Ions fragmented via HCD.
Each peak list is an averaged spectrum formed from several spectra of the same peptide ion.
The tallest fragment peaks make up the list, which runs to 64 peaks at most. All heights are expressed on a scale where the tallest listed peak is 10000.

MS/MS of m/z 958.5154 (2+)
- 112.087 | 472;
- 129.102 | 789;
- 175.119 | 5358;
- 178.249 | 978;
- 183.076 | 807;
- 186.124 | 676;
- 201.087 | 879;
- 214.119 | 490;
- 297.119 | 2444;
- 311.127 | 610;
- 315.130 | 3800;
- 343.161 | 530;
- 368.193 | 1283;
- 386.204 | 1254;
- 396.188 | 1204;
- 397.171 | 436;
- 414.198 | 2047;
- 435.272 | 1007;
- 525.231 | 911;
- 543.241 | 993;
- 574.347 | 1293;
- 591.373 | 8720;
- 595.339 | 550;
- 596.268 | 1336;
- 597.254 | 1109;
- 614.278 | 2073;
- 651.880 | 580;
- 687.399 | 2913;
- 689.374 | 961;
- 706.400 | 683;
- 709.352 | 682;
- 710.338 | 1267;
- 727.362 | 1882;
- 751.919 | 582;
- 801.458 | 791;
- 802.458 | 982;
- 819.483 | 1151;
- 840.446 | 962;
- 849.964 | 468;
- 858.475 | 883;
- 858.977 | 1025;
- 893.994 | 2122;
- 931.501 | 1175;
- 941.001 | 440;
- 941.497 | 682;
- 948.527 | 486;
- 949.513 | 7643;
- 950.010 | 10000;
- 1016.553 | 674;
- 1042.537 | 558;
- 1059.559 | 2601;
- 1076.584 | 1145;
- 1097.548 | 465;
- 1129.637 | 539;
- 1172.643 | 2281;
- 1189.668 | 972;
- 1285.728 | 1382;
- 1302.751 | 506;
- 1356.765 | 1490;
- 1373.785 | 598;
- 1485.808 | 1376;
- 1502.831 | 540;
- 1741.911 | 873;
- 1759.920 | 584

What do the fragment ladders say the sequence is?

A neutral mass of 1915.016 Da follows from the precursor at m/z 958.5154 with charge 2+.

y series, read from the C-terminus, starting from water plus a proton (19.018):
y1 175.119: +156.101 = R
y? 591.373: +416.254 = residues left unassigned
y? 706.400: +115.027 = D
y? 819.483: +113.083 = L/I
y? 948.527: +129.044 = E
y? 1076.584: +128.057 = Q
y? 1189.668: +113.084 = L/I
y? 1302.751: +113.083 = L/I
y? 1373.785: +71.034 = A
y? 1502.831: +129.046 = E
Whole peptide (MH+) minus the last y ion: 413.19 = residues left unassigned

The b series goes from the N-terminus, and its starting value is a proton (1.007):
b2 201.087: +200.080 = a gap that may be A + E, or C + P (this step gives no order)
b3 315.130: +114.043 = N
b4 414.198: +99.068 = V
b5 543.241: +129.043 = E
b6 614.278: +71.037 = A
b7 727.362: +113.084 = L/I
b8 840.446: +113.084 = L/I
b10 1097.548: +257.102 = a gap that may be A + W, or E + Q (this step gives no order)
b? 1741.911: +644.363 = residues left unassigned
Difference between MH+ less water and the last b ion: 156.10 = R

Partial sequence: [200.080 Da]NVEALLQELD[416.254 Da]R. Read L as L or I.

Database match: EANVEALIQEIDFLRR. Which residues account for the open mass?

Gap 200.080 -> EA (200.080)
Gap 416.254 -> FLR (416.254)
Total: 1915.016 Da calculated, 1915.016 Da from the precursor.

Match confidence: 99%
Annotation: 112.087 = imm R-NH3 | 175.119 = y1+ | 183.076 = b2-H2O+ | 186.124 = int. NV-CO | 201.087 = b2+ | 214.119 = int. NV | 297.119 = b3-H2O+ | 315.130 = b3+ | 343.161 = int. NVE | 386.204 = a4+ | 396.188 = b4-H2O+ | 397.171 = b4-NH3+ | 414.198 = b4+ | 525.231 = b5-H2O+ | 543.241 = b5+ | 574.347 = y4-NH3+ | 591.373 = y4+ | 595.339 = y9++ | 596.268 = b6-H2O+ | 597.254 = b6-NH3+ | 614.278 = b6+ | 651.880 = y10++ | 687.399 = y11++ | 689.374 = y5-NH3+ | 706.400 = y5+ | 709.352 = b7-H2O+ | 710.338 = b7-NH3+ | 727.362 = b7+ | 751.919 = y12++ | 801.458 = y13++ | 802.458 = y6-NH3+ | 819.483 = y6+ | 840.446 = b8+ | 849.964 = y14-NH3++ | 858.475 = y14++ | 858.977 = y14++ 13C | 893.994 = y15++ | 931.501 = y7-NH3+ | 948.527 = y7+ | 949.513 = prec-H2O++ | 950.010 = prec-NH3++ | 1059.559 = y8-NH3+ | 1076.584 = y8+ | 1097.548 = b10+ | 1172.643 = y9-NH3+ | 1189.668 = y9+ | 1285.728 = y10-NH3+ | 1302.751 = y10+ | 1356.765 = y11-NH3+ | 1373.785 = y11+ | 1485.808 = y12-NH3+ | 1502.831 = y12+ | 1741.911 = b15+